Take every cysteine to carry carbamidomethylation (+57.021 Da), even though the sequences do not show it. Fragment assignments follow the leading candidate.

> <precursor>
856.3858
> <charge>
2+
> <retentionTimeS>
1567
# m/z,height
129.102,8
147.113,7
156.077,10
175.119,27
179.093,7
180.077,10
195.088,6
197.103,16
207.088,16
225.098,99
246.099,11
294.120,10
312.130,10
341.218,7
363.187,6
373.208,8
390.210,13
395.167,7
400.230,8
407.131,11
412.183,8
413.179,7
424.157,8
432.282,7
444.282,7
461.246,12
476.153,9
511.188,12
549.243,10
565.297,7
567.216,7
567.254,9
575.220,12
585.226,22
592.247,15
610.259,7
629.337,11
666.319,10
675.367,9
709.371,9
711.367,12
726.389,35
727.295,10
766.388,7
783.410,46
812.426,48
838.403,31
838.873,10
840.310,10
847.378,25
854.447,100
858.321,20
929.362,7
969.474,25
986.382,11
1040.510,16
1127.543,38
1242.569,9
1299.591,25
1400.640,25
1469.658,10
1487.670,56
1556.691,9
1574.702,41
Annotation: y1 = 175.12, y4 = 390.21, y5 = 461.25, y7 = 629.34, y8 = 726.39, y9 = 783.41, y10 = 854.45, y11 = 969.47, y12 = 1040.51, y13 = 1127.54, y14 = 1242.57, y15 = 1299.59, y16 = 1400.64, y17 = 1487.67, y18 = 1574.70, b2 = 225.10, b3 = 312.13, b4 = 413.18, b6 = 585.23, b9 = 858.32, b10 = 929.36, b11 = 986.38, y9-NH3 = 766.39, y17-H2O = 1469.66, y18-H2O = 1556.69, b2-H2O = 207.09, b3-H2O = 294.12, b4-H2O = 395.17, b6-H2O = 567.22, b9-H2O = 840.31, a2 = 197.10, precursor-H2O++ = 847.38
Likeliest peptide: HSSTGDSADAGPPAAGSAR (0.99)
Modifications: none; Precursor mass error: +0.8 ppm; Explained intensity: 69%; Backbone bonds with an ion: 15 of 18; Protein's organism: Homo sapiens; Precursor neutral mass: 1710.757 Da; Order taken from the database: P13-A14, G16-A18

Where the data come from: In terms of species, the sample is from Homo sapiens. Experimental condition: clinical group: histologically normal; time: fetal; material: brain; extract: basic reversed-phase peptide fractionation; method: basic reversed-phase fractionation, LTQ Orbitrap Elite; fraction: 16. Proteolytic enzyme: trypsin. Tandem mass spectra were obtained by HCD.